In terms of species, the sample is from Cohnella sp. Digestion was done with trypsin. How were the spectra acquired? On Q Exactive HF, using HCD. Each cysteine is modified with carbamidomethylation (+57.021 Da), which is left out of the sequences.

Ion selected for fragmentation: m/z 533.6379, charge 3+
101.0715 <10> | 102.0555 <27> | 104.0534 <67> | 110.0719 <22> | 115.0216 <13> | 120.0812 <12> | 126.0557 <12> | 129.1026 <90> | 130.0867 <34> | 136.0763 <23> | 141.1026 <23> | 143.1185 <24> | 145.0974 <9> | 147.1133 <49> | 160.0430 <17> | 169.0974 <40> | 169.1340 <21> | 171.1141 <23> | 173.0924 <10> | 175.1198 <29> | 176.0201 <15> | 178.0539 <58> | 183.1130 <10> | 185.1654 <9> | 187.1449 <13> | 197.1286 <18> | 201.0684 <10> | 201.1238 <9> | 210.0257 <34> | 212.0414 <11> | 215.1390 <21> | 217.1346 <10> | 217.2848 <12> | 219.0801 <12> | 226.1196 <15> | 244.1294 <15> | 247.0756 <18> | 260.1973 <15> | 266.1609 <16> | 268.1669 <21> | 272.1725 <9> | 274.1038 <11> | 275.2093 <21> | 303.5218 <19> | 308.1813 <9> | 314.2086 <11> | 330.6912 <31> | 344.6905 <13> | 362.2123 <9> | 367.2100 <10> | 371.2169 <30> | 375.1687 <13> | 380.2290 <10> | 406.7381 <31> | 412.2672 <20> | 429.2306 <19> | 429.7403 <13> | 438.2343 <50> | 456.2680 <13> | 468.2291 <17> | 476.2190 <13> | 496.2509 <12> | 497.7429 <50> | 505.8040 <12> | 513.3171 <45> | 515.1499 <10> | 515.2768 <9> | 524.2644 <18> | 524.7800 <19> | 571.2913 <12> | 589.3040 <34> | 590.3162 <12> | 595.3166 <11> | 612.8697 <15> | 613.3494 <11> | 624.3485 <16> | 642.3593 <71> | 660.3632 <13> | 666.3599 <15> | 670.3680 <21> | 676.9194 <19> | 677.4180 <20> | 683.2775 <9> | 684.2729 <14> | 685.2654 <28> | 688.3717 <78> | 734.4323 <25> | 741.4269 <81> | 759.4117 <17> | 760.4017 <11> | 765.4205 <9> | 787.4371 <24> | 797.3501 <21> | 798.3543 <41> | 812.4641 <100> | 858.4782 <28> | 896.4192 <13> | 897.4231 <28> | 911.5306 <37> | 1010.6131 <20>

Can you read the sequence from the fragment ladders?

The 3+ precursor at m/z 533.6379 corresponds to a neutral mass of 1597.892 Da.

y series (read from the C-terminus; start 19.018, water plus a proton):
y1 147.1133: +128.0955 = K
y2 275.2093: +128.0960 = K
y3 412.2672: +137.0579 = H
y4 513.3171: +101.0499 = T
y5 642.3593: +129.0422 = E
y6 741.4269: +99.0676 = V
y7 812.4641: +71.0372 = A
y8 911.5306: +99.0665 = V
y9 1010.6131: +99.0825 = V
Step from the last y ion to MH+: 588.29 = a gap that this step does not resolve

b ladder, starting at 1.007 for a proton, read from the N-terminus:
b2 247.0756: +246.0683 = a gap, perhaps D + M
b3 375.1687: +128.0931 = K
b4 476.2190: +101.0503 = T
b5 589.3040: +113.0850 = L/I
b6 688.3717: +99.0677 = V
b7 787.4371: +99.0654 = V
b8 858.4782: +71.0411 = A

Partial sequence: [gap 246.0683]KTLVVAVETHKK. L stands for leucine or isoleucine, which have the same mass.

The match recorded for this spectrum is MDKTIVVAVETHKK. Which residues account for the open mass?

- MD: calculated 246.067, observed 246.0683
The whole peptide comes to 1597.886 Da, against 1597.892 measured.

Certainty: 99%
Peaks accounted for: 102.0555 = imm(E), 104.0534 = imm(M), 110.0719 = imm(H), 129.1026 = y1-H2O, 130.0867 = y1-NH3, 143.1185 = internal VA-CO, 147.1133 = y1, 171.1141 = internal VA, 187.1449 = internal TI-CO, 197.1286 = internal TI-H2O, 215.1390 = internal TI, 219.0801 = a2, 244.1294 = internal DK, 247.0756 = b2, 266.1609 = internal HK, 275.2093 = y2, 314.2086 = internal TIV, 344.6905 = b6++, 362.2123 = y6-H2O++, 367.2100 = internal THK, 371.2169 = y6++, 375.1687 = b3, 406.7381 = y7++, 412.2672 = y3, 429.7403 = b8++, 456.2680 = y8++, 476.2190 = b4, 496.2509 = internal ETHK, 505.8040 = y9++, 513.3171 = y4, 571.2913 = b5-H2O, 589.3040 = b5, 612.8697 = y11++, 624.3485 = y5-H2O, 642.3593 = y5, 670.3680 = b6-H2O, 676.9194 = y12++, 677.4180 = y12++ 13C, 688.3717 = b6, 734.4323 = y13++, 741.4269 = y6, 787.4371 = b7, 812.4641 = y7, 858.4782 = b8, 911.5306 = y8, 1010.6131 = y9